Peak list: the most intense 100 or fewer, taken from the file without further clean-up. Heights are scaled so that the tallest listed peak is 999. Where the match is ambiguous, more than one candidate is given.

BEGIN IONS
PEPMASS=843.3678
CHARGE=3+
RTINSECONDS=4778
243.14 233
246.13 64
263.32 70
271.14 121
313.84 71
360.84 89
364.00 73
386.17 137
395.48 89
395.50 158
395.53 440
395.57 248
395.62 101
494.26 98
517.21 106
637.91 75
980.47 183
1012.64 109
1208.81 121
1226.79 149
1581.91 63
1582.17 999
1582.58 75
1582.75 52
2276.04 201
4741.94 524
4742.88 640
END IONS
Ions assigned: y4 494.26; y9 980.47; b2 271.14; b3 386.17; b4 517.21; a2 243.14
Putative peptide: (cam)-NVDMSEEMQQDAIDAATQAFEK
Est. probability: 40%
Alternatives: nothing close
Measured neutral mass: 2527.082 Da

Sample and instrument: The biological source of the sample is Schistosoma mansoni. Digestion enzyme: trypsin. Measurements were performed with Q Exactive HF as the instrument.